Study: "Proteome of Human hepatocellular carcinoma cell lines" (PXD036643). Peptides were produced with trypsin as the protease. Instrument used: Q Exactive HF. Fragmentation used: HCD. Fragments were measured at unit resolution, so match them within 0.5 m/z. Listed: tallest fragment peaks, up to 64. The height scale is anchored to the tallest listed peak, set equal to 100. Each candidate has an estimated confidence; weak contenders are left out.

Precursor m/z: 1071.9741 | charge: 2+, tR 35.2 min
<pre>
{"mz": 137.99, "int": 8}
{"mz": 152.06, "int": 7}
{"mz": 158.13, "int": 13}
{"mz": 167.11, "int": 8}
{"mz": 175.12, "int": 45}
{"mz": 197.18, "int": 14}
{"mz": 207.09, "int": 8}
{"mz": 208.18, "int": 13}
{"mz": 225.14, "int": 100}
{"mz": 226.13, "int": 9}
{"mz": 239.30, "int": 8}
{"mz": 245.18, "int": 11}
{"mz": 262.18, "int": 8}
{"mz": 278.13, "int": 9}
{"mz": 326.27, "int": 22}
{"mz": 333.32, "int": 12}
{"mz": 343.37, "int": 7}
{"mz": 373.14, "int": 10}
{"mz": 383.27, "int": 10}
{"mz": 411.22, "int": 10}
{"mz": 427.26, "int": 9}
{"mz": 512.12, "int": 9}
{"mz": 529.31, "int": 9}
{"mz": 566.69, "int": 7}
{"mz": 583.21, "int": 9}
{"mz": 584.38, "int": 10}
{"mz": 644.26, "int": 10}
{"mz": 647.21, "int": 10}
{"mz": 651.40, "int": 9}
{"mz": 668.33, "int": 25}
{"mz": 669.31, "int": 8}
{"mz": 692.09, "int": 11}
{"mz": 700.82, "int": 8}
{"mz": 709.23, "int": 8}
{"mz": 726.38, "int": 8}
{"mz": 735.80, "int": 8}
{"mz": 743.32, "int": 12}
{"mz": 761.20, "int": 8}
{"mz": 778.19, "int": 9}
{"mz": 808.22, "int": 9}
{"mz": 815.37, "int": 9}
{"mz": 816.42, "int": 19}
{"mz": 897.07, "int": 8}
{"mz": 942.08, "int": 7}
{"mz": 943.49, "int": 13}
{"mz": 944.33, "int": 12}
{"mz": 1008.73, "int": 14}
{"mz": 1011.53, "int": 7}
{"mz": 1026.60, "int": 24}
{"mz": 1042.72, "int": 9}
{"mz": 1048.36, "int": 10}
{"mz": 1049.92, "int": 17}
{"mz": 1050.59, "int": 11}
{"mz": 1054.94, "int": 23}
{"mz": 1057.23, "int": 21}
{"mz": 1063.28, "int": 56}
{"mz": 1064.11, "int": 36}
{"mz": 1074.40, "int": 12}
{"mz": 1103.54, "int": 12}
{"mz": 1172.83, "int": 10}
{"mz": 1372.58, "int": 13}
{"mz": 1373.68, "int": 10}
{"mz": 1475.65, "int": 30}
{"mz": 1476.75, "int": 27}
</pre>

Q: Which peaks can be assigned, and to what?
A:
y1 +R	175.12
y2 +S	262.18
y3 +A	333.32
y5 +SY	583.21
y6 +C(cam)	743.32
y8 +SL	943.49
y9 +C(cam)	1103.54
y12 +PFQ	1475.65
y13^2 +R	816.42
b2 +SH	225.14
b3 +T	326.27
b4 +G	383.27
b5 +E	512.12
b6 +R	668.33
b12^2	700.82
y1-NH3	158.13
y2-NH3	245.18
y6-NH3	726.38
b2-H2O	207.09
b6-NH3	651.40
b15-H2O^2	897.07
a2	197.18
p-H2O^2	1063.28
b6 M+1	669.31
y12 M+1	1476.75

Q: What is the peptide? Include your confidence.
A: {"SHTGERPFQC(cam)SLC(cam)SYASR": "99%"}